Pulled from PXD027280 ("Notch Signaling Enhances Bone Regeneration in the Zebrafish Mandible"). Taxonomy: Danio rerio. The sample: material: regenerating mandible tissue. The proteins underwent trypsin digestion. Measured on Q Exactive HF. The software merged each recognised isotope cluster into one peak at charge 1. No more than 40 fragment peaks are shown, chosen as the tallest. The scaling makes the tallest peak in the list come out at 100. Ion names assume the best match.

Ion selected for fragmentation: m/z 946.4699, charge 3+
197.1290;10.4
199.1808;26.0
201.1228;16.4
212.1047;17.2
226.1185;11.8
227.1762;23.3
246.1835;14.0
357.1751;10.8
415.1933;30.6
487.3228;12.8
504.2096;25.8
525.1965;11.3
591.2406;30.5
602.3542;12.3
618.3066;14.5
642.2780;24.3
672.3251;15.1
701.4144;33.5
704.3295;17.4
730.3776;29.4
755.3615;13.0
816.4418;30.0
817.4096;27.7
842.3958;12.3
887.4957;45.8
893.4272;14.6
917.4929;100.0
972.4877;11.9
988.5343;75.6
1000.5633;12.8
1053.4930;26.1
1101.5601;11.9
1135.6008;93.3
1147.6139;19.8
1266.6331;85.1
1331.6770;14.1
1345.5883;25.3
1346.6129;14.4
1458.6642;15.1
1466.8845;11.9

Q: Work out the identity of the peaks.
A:
917.4929	y8
1135.6008	y10
1266.6331	y11
988.5343	y9
701.4144	y6
816.4418	y7
730.3776	int PNYEIL
1053.4930	b9
199.1808	int IL-CO
504.2096	int PNYE
1345.5883	b11
227.1762	int IL
212.1047	int PN
201.1228	b2
1458.6642	b12
246.1835	y2
755.3615	b6
487.3228	y4
842.3958	b7
602.3542	y5
357.1751	int DQI

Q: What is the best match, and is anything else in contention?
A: ISYYEVSPNYEILMFATDVDQIVK (confidence 0.99)

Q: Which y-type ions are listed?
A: y2, y4, y5, y6, y7, y8, y9, y10 and y11.

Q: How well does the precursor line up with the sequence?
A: m/z (calc) = 946.4700; error = -0.1 ppm.